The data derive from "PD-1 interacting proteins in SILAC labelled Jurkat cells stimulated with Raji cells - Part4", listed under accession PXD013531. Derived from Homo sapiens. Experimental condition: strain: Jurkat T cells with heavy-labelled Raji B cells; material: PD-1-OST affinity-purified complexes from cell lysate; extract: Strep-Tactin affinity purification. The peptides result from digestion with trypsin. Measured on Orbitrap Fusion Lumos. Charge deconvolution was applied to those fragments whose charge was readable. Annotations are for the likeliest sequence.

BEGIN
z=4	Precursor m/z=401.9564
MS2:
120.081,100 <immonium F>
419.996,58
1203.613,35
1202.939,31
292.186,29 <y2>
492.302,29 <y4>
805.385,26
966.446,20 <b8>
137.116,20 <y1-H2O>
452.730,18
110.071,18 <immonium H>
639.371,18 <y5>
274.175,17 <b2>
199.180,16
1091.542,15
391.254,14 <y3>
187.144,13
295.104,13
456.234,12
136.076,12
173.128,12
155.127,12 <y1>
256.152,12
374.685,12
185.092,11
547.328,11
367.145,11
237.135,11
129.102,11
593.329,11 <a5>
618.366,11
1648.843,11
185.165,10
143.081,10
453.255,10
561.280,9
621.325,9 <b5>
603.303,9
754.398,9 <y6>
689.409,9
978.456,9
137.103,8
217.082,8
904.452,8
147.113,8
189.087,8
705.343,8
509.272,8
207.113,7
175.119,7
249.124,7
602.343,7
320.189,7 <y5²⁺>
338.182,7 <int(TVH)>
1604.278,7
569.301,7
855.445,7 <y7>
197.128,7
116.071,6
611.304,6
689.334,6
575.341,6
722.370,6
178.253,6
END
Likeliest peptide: K(+8)HEAFETDFTVHK(+8) (99%)
Calculated mass: 1603.7966 Da
Precursor mass error: -0.0 ppm
Matched intensity: 37%
Backbone bonds with an ion: 9 of 12
Protein match: Spectrin alpha chain, non-erythrocytic 1 (SPTAN1, Q13813)
Location: 1911-1923